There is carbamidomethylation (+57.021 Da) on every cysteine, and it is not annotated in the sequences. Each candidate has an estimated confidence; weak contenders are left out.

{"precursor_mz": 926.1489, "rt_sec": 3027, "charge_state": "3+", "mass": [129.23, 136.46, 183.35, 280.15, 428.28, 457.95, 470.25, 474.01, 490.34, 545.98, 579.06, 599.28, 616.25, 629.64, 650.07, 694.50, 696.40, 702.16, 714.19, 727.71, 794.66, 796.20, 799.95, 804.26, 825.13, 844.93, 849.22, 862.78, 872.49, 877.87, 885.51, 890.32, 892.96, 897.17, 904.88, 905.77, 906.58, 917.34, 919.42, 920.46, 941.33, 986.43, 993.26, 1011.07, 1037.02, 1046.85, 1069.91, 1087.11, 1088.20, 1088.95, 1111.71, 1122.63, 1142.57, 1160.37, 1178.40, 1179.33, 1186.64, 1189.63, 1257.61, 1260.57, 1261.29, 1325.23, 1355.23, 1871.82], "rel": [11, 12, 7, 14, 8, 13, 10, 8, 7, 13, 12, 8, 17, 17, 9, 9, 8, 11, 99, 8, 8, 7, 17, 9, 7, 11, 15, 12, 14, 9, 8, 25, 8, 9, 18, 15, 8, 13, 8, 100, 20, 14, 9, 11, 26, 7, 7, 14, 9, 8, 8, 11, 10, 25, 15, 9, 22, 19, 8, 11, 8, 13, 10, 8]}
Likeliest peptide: KEFGAATTVSWPVGQGGKGNEGVTATVK
ID confidence: highly likely, 90%
Modified residues: none
Theoretical neutral mass: 2775.4192 Da
Precursor error: +2.1 ppm
Intensity explained: 43%
Cleavages seen: 10 of 27
Fragment ions: 920.46 precursor-H2O³⁺; 714.19 b22-H2O³⁺; 1037.02 y21²⁺; 1160.37 y12 or b11-H2O; 1186.64 y25²⁺; 799.95 y17²⁺ or b16-H2O²⁺; 1178.40 b11; 1087.11 y22²⁺; 986.43 y20²⁺; 1260.57 y26²⁺; 702.16 y15²⁺; 1122.63 y23²⁺; 1142.57 y12-H2O; 1179.33 b11 isotope; 804.26 y8; 1871.82 y19

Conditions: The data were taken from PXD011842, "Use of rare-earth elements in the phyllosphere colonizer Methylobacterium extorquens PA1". Source organism: Methylorubrum extorquens PA1. Sample conditions: strain: PA1; material: bacterial cells; setting: in planta (Arabidopsis thaliana phyllosphere). The digest was prepared with trypsin. Acquired on Orbitrap Fusion with HCD. Fragments were measured at unit resolution, so match them within 0.5 m/z.